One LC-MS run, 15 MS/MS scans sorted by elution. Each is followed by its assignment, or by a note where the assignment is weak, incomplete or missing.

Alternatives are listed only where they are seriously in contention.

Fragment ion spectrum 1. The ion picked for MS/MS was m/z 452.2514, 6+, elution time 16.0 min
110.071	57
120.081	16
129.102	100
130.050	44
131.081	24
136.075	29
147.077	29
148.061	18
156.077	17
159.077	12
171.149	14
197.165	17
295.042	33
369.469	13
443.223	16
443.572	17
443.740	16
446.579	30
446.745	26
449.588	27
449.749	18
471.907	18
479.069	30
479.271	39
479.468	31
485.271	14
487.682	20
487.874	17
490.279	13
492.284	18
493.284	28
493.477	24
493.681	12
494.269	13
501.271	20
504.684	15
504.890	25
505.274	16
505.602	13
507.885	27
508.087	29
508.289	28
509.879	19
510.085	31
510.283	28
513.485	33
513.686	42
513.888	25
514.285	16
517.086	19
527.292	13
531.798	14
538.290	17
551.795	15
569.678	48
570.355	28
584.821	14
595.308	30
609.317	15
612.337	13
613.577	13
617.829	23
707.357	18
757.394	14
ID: KIDQTQRKVVVSHSTHRTFGKQQ
Match confidence: 0.90
Molecular formula: C116H194N40O35; Explained intensity: 18%; Bond coverage: 6 of 22; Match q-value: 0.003; Source protein: Eukaryotic translation initiation factor 3 subunit M (EIF3M, Q7L2H7); Precursor neutral mass: 2707.465 Da; Order taken from the database: K1-Q4, T5-V11, S12-H13, H16-Q22
Peak labels: {"147.08": "y1", "501.27": "y8²⁺", "551.80": "y9²⁺", "595.31": "y10²⁺", "707.36": "y12²⁺", "471.91": "y12³⁺", "485.27": "b4", "130.05": "y1-NH3", "443.22": "y4-NH3", "110.07": "imm H", "120.08": "imm F"}

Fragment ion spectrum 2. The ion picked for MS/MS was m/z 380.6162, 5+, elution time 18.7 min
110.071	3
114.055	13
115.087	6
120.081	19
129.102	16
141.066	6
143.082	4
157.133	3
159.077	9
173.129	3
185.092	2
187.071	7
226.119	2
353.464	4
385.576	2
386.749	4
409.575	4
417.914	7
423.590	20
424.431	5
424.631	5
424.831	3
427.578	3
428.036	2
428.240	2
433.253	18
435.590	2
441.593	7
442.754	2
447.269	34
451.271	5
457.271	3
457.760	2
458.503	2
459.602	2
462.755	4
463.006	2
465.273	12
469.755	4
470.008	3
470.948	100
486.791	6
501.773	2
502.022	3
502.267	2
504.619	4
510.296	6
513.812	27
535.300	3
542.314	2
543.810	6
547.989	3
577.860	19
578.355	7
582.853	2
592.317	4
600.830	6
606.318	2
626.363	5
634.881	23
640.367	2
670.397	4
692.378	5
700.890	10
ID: ADALKSINNAEKRGKRQ
Match confidence: 0.90
Molecular formula: C78H139N29O26; Explained intensity: 15%; Bond coverage: 9 of 16; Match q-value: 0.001; Source protein: Small ribosomal subunit protein uS8 (RPS15A, P62244); Precursor neutral mass: 1898.045 Da; Order taken from the database: A1-D2, S6-I7, K12-Q17
Peak labels: {"386.75": "y6²⁺", "451.27": "y7²⁺", "486.79": "y8²⁺", "543.81": "y9²⁺", "600.83": "y10²⁺", "700.89": "y12²⁺", "510.30": "y13³⁺", "547.99": "y14³⁺", "187.07": "b2", "442.75": "y7-NH3²⁺", "535.30": "y9-NH3²⁺", "592.32": "y10-NH3²⁺", "692.38": "y12-NH3²⁺", "159.08": "a2"}

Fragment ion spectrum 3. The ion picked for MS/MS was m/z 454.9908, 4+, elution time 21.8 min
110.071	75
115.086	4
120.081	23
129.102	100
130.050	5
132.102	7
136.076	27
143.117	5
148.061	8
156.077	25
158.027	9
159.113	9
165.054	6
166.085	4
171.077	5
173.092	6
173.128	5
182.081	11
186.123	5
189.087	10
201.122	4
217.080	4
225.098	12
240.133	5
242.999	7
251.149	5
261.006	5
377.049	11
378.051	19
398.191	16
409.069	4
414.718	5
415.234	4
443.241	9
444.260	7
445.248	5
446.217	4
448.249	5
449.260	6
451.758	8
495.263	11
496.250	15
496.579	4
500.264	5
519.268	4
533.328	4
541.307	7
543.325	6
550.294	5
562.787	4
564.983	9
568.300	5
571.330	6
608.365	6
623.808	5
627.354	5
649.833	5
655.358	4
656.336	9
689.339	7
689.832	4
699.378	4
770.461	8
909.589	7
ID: SRQAKAADVRSQVTHY
Match confidence: 0.90
Molecular formula: C76H125N27O25; Explained intensity: 24%; Bond coverage: 5 of 15; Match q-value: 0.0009; Source protein: Breast cancer anti-estrogen resistance protein 1 (BCAR1, P56945); Precursor neutral mass: 1815.934 Da; Order taken from the database: S1-A4, A6-D8, V9-V13, T14-H15
Peak labels: {"182.08": "y1", "495.26": "y8²⁺", "623.81": "y11²⁺", "443.24": "b4", "571.33": "b5", "414.72": "b8²⁺", "699.38": "b13²⁺", "110.07": "imm H", "136.08": "imm Y"}

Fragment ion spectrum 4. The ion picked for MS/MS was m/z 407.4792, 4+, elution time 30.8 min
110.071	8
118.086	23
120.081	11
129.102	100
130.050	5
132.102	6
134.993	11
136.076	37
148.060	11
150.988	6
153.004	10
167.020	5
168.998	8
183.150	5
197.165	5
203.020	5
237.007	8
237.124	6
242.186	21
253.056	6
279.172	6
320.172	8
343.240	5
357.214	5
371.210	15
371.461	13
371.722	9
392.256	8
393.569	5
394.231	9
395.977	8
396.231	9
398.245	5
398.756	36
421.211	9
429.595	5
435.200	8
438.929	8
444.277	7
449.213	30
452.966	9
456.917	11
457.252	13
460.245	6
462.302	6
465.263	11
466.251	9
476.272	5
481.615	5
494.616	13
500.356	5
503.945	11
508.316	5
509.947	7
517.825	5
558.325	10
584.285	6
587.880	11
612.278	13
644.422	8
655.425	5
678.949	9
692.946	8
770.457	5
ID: RYEYKDGSRKLLV
Match confidence: 0.99
Molecular formula: C73H119N21O21; Explained intensity: 23%; Bond coverage: 6 of 12; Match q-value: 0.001; Source protein: Proteasome inhibitor PI31 subunit (PSMF1, Q92530); Precursor neutral mass: 1625.888 Da; Order taken from the database: R1-Y2, D6-L11
Peak labels: {"118.09": "y1", "444.28": "y8²⁺", "508.32": "y9²⁺", "393.57": "y10³⁺", "320.17": "b2", "449.21": "b3", "612.28": "b4", "466.25": "b11³⁺", "503.95": "b12³⁺", "584.29": "a4", "421.21": "int(EYK)", "136.08": "imm Y"}

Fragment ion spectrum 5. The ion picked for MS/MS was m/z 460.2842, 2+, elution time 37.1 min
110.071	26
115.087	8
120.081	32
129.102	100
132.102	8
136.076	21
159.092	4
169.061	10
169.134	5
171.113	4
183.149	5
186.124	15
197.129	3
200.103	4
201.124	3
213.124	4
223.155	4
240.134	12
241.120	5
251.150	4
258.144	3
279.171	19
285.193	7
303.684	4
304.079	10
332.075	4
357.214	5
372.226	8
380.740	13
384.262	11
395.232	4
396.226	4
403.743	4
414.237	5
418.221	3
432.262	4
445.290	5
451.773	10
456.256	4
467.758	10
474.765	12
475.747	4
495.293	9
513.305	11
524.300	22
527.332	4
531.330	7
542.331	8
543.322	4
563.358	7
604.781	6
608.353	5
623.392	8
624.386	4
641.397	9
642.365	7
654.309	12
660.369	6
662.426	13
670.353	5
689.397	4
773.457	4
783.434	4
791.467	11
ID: KEVGKVFL
Match confidence: 0.99
Molecular formula: C44H74N10O11; Explained intensity: 31%; Bond coverage: 7 of 7; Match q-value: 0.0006; Precursor neutral mass: 918.554 Da; Order taken from the database: none
Peak labels: {"132.10": "y1", "279.17": "y2", "563.36": "y5", "662.43": "y6", "791.47": "y7", "258.14": "b2", "357.21": "b3", "414.24": "b4", "542.33": "b5", "641.40": "b6", "773.46": "y7-H2O", "240.13": "b2-H2O", "241.12": "b2-NH3", "396.23": "b4-H2O", "623.39": "b6-H2O", "451.77": "precursor-NH3²⁺", "285.19": "int(VGK)", "384.26": "int(VGKV)", "432.26": "int(GKVF)", "120.08": "imm F"}

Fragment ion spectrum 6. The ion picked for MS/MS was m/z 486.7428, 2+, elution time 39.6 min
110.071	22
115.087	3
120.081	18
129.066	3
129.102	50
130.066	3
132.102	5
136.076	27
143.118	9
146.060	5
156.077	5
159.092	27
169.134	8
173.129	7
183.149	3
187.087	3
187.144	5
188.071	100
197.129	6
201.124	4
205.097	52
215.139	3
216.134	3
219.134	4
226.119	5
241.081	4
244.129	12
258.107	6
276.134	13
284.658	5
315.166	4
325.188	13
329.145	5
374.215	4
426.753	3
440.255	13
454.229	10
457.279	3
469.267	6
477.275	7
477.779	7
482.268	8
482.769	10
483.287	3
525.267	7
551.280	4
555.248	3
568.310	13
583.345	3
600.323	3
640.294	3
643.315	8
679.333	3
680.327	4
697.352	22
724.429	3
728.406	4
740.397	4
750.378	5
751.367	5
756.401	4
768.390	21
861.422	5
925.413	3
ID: KDPVQEAW
Match confidence: 0.99
Molecular formula: C44H65N11O14; Explained intensity: 38%; Bond coverage: 5 of 7; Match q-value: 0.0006; Source protein: Pyruvate kinase PKM (PKM, P14618); Precursor neutral mass: 971.471 Da; Order taken from the database: K1-D2, P3-V4
Peak labels: {"205.10": "y1", "276.13": "y2", "244.13": "b2", "440.26": "b4", "568.31": "b5", "284.66": "b5²⁺", "697.35": "b6", "768.39": "b7", "187.09": "y1-H2O", "226.12": "b2-H2O", "551.28": "b5-NH3", "680.33": "b6-NH3", "750.38": "b7-H2O", "751.37": "b7-NH3", "216.13": "a2", "740.40": "a7", "325.19": "int(PVQ)", "329.15": "int(QEA)", "454.23": "int(PVQE)", "525.27": "int(PVQEA)", "159.09": "imm W"}

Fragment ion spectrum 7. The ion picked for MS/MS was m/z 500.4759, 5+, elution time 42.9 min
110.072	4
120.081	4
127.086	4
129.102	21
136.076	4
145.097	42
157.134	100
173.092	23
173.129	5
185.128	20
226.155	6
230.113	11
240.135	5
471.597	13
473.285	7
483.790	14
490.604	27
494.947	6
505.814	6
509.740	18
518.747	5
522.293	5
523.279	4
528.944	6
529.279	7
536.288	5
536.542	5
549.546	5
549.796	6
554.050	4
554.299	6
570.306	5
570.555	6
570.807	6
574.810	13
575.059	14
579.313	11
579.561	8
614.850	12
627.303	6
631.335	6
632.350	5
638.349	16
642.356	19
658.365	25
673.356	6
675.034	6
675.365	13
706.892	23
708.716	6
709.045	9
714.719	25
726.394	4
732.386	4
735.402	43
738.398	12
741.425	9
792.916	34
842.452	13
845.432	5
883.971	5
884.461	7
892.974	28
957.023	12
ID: AITATQKTVDGPSGKLWRDGRGAL
Match confidence: 0.99
Molecular formula: C108H180N34O34; Explained intensity: 64%; Bond coverage: 13 of 23; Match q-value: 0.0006; Source protein: Glyceraldehyde-3-phosphate dehydrogenase (GAPDH, P04406); Precursor neutral mass: 2497.343 Da; Order taken from the database: A1-I2, T5-Q6, G14-K15, L16-D19, G20-L24
Peak labels: {"473.29": "y5", "522.29": "y9²⁺", "614.85": "y11²⁺", "658.37": "y12²⁺", "706.89": "y13²⁺", "471.60": "y13³⁺", "735.40": "y14²⁺", "490.60": "y14³⁺", "792.92": "y15²⁺", "528.94": "y15³⁺", "842.45": "y16²⁺", "892.97": "y17²⁺", "957.02": "y18²⁺", "638.35": "y18³⁺", "714.72": "y20³⁺", "738.40": "y21³⁺", "185.13": "b2", "570.31": "y6-H2O", "726.39": "y7-H2O", "883.97": "y17-H2O²⁺", "884.46": "y17-NH3²⁺", "157.13": "a2", "145.10": "int(TA-CO)", "173.09": "int(TA)", "230.11": "int(TQ)", "529.28": "y15³⁺ isotope"}

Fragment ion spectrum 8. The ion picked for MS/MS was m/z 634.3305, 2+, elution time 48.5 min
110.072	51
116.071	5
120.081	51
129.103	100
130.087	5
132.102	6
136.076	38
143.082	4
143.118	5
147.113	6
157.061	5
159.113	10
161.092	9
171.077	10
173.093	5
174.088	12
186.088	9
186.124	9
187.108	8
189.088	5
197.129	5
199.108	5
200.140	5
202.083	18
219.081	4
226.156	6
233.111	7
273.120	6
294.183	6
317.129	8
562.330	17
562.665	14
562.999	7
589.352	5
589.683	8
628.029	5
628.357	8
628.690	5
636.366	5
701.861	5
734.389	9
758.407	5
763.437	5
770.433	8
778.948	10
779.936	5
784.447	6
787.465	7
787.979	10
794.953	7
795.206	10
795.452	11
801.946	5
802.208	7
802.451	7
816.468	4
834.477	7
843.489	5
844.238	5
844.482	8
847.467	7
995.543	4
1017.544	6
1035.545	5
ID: NSAGYKILTSVD
Match confidence: 0.90
Molecular formula: C55H90N14O20; Explained intensity: 17%; Bond coverage: 5 of 11; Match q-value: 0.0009; Source protein: Protein Niban 2 (NIBAN2, Q96TA1); Precursor neutral mass: 1266.646 Da; Order taken from the database: N1-S2, G4-I7, T9-S10, V11-D12
Peak labels: {"233.11": "y2", "995.54": "y9", "202.08": "b2", "273.12": "b3", "734.39": "b7", "847.47": "b8", "1035.55": "b10", "1017.54": "b10-H2O", "174.09": "a2", "136.08": "imm Y"}

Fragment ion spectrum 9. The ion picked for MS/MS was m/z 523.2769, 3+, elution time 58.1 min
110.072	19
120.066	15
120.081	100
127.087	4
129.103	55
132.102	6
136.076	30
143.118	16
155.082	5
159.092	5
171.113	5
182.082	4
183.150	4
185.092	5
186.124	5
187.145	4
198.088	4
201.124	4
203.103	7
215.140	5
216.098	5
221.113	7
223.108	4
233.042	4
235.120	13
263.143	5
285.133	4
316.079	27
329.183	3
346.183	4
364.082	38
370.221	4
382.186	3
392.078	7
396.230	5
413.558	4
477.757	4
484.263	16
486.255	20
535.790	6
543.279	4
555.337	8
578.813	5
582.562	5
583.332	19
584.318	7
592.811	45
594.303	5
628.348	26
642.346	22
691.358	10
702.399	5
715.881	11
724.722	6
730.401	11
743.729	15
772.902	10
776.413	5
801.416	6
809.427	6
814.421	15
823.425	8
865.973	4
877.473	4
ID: RNVNVFFPHFKY
Match confidence: 0.99
Molecular formula: C77H106N20O16; Explained intensity: 32%; Bond coverage: 7 of 11; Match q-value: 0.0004; Source protein: Ubiquitin-conjugating enzyme E2 variant 3 (UEVLD, Q8IX04); Precursor neutral mass: 1566.809 Da; Order taken from the database: R1-V3, H9-K11
Peak labels: {"182.08": "y1", "594.30": "y4", "691.36": "y5", "346.18": "y5²⁺", "370.22": "b3", "484.26": "b4", "583.33": "b5", "730.40": "b6", "877.47": "b7", "555.34": "a5", "382.19": "int(FPH)", "110.07": "imm H", "120.08": "imm F", "136.08": "imm Y"}

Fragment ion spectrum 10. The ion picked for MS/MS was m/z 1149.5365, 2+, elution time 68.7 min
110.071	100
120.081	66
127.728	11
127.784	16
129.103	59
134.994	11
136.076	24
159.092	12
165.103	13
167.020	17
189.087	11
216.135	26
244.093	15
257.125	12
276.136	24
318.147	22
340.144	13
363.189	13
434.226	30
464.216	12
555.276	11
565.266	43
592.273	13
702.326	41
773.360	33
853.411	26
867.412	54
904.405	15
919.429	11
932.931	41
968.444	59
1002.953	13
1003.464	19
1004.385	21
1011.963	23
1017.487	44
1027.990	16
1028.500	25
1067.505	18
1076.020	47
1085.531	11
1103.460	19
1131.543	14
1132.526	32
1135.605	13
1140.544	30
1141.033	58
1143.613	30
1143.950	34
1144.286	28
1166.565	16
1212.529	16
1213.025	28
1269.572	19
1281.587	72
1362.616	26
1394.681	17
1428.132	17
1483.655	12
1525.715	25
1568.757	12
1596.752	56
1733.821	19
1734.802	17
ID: NEFGYSNRVVDLMAHMASKE
Match confidence: 0.99
Molecular formula: C98H152N28O32S2; Explained intensity: 66%; Bond coverage: 12 of 19; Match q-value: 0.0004; Source protein: Glyceraldehyde-3-phosphate dehydrogenase (GAPDH, P04406); Precursor neutral mass: 2297.058 Da; Order taken from the database: N1-E2, F3-V9
Peak labels: {"363.19": "y3", "434.23": "y4", "565.27": "y5", "702.33": "y6", "773.36": "y7", "904.41": "y8", "1017.49": "y9", "1132.53": "y10", "1027.99": "y18²⁺", "244.09": "b2", "1067.51": "b9", "1166.57": "b10", "1281.59": "b11", "1394.68": "b12", "1525.72": "b13", "1596.75": "b14", "1733.82": "b15", "867.41": "b15²⁺", "932.93": "b16²⁺", "968.44": "b17²⁺", "1011.96": "b18²⁺", "1076.02": "b19²⁺", "1002.95": "b18-H2O²⁺", "1003.46": "b18-NH3²⁺", "1568.76": "a14", "1140.54": "precursor-H2O²⁺", "1141.03": "precursor-NH3²⁺", "216.14": "int(SK)", "340.14": "int(MAH)", "110.07": "imm H", "120.08": "imm F", "136.08": "imm Y", "1028.50": "y18²⁺ isotope"}

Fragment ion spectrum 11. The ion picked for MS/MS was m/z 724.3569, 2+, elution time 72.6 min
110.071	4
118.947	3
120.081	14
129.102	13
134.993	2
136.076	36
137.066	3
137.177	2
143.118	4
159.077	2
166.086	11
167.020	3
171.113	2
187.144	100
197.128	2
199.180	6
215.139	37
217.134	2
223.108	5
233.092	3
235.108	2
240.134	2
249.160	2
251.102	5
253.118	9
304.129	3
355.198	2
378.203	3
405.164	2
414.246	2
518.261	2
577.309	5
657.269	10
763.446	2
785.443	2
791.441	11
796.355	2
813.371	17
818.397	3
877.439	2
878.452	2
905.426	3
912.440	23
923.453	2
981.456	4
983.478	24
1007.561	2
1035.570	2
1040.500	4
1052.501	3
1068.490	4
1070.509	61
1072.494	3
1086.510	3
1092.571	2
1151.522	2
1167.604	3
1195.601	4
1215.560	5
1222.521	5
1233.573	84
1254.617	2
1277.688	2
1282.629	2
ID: TLYSAVRPFGCSF
Match confidence: 0.99
Molecular formula: C67H98N16O18S; Explained intensity: 83%; Bond coverage: 9 of 12; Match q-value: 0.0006; Source protein: Proteasome subunit alpha type-3 (PSMA3, P25788); Precursor neutral mass: 1446.699 Da; Order taken from the database: T1-L2, P8-F9, G10-C11
Peak labels: {"166.09": "y1", "253.12": "y2", "657.27": "y6", "813.37": "y7", "912.44": "y8", "983.48": "y9", "1070.51": "y10", "1233.57": "y11", "215.14": "b2", "378.20": "b3", "791.44": "b7", "1035.57": "b9", "1195.60": "b11", "1282.63": "b12", "235.11": "y2-H2O", "1052.50": "y10-H2O", "1215.56": "y11-H2O", "197.13": "b2-H2O", "518.26": "b5-H2O", "187.14": "a2", "763.45": "a7", "1007.56": "a9", "1167.60": "a11", "143.12": "int(AV-CO)", "159.08": "int(SA)", "171.11": "int(AV)", "223.11": "int(YS-CO)", "233.09": "int(YS-H2O)", "251.10": "int(YS)", "414.25": "int(SAVR)", "120.08": "imm F", "136.08": "imm Y"}

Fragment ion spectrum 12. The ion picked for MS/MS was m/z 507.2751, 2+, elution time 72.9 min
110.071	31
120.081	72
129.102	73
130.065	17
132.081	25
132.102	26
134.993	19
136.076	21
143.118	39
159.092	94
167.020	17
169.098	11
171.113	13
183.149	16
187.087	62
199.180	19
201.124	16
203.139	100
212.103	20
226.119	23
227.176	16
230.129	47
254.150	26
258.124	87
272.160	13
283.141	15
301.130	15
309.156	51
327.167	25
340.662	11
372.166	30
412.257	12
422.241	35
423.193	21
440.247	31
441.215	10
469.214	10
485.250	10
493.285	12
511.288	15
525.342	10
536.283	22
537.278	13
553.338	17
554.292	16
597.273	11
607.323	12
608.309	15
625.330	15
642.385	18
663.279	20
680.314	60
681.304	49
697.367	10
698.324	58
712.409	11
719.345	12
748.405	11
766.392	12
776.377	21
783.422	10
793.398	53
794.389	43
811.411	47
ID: AWNPAGTLLA
Match confidence: 0.99
Molecular formula: C47H72N12O13; Explained intensity: 48%; Bond coverage: 6 of 9; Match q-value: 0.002; Source protein: Probable cytosolic iron-sulfur protein assembly protein CIAO1 (CIAO1, O76071); Precursor neutral mass: 1012.536 Da; Order taken from the database: A1-W2, A5-G6, L9-A10
Peak labels: {"203.14": "y2", "642.39": "y7", "258.12": "b2", "372.17": "b3", "469.21": "b4", "597.27": "b6", "698.32": "b7", "811.41": "b8", "680.31": "b7-H2O", "681.30": "b7-NH3", "793.40": "b8-H2O", "794.39": "b8-NH3", "230.13": "a2", "226.12": "int(PAG)", "254.15": "int(GTL-H2O)", "272.16": "int(GTL)", "283.14": "int(NPA)", "327.17": "int(PAGT)", "440.25": "int(PAGTL)", "553.34": "int(PAGTLL)", "159.09": "imm W"}

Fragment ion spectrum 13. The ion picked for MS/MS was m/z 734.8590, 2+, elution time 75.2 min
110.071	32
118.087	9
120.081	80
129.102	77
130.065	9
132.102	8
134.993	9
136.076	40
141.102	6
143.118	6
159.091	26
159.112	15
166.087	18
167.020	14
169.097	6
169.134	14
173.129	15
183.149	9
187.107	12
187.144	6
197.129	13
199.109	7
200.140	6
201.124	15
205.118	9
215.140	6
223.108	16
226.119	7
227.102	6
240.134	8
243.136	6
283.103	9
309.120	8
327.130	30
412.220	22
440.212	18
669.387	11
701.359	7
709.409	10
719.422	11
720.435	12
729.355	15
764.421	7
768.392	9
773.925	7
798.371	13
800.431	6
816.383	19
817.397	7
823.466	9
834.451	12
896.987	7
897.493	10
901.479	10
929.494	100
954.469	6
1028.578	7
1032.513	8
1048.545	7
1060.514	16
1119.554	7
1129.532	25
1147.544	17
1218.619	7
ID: DREQSISLMSVGF
Match confidence: 0.99
Molecular formula: C62H101N17O22S; Explained intensity: 25%; Bond coverage: 6 of 12; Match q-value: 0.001; Source protein: Cytosolic Fe-S cluster assembly factor NUBP2 (NUBP2, Q9Y5Y2); Precursor neutral mass: 1467.703 Da; Order taken from the database: D1-I6, L8-M9
Peak labels: {"166.09": "y1", "223.11": "y2", "729.36": "b6", "816.38": "b7", "1060.51": "b9", "1147.54": "b10", "798.37": "b7-H2O", "1129.53": "b10-H2O", "701.36": "a6", "1032.51": "a9", "1119.55": "a10", "120.08": "imm F"}

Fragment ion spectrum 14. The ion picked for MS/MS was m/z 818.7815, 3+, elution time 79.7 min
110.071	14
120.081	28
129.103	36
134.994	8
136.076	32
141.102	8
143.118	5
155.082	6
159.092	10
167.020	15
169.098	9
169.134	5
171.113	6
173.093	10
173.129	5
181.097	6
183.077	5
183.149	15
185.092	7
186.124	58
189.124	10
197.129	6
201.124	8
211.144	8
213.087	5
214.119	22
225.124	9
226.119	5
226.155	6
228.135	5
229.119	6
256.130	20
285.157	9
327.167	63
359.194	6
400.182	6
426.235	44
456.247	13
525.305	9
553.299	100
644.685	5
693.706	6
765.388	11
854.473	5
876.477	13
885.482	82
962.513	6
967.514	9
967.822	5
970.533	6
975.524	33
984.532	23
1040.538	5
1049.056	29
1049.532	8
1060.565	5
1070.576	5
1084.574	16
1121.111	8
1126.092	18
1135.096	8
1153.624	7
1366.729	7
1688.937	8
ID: NVADLTSLRAPLDIPIPDPPPKD
Match confidence: 0.90
Molecular formula: C110H180N28O35; Explained intensity: 27%; Bond coverage: 9 of 22; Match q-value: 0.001; Source protein: Proteasome activator complex subunit 2 (PSME2, Q9UL46); Precursor neutral mass: 2453.323 Da; Order taken from the database: N1-V2, L5-R9, A10-D13, P15-D18, P21-D23
Peak labels: {"359.19": "y3", "456.25": "y4", "553.30": "y5", "975.52": "y9", "1121.11": "y21²⁺", "214.12": "b2", "285.16": "b3", "400.18": "b4", "970.53": "b9", "1366.73": "b13", "186.12": "a2"}

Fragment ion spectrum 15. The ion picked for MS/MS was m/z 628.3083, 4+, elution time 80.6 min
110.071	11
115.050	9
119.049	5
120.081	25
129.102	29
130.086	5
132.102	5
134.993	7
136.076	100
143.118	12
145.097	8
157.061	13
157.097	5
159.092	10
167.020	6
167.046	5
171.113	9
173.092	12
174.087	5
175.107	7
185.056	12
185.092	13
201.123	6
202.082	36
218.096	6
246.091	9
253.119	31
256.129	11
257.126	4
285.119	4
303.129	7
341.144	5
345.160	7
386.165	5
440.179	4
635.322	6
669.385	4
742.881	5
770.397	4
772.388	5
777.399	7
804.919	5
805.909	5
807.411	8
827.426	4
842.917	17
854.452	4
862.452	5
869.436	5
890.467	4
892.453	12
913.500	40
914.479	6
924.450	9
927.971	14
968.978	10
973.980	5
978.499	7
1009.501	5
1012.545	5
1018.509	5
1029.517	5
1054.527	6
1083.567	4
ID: SNTTAVAEAWARLDHKFDLMYA
Match confidence: 0.60
Next best: something else (confidence 0.40)
Precursor neutral mass: 2509.204 Da
Peak labels: {"253.12": "y2", "968.98": "y16²⁺", "1018.51": "y17²⁺", "202.08": "b2", "303.13": "b3", "869.44": "y7-H2O", "924.45": "y15-H2O²⁺", "1009.50": "y17-H2O²⁺", "185.06": "b2-NH3", "285.12": "b3-H2O", "386.17": "b4-H2O", "174.09": "a2", "143.12": "int(AV-CO)", "145.10": "int(TA-CO)", "171.11": "int(AV)", "173.09": "int(TA)", "110.07": "imm H", "120.08": "imm F", "136.08": "imm Y", "159.09": "imm W"}

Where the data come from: The study's record names Escherichia coli and Homo sapiens. Sample conditions: strain: A549; material: cells. Sample preparation did not include digestion with a protease. Acquisition: HCD on Orbitrap Exploris 480.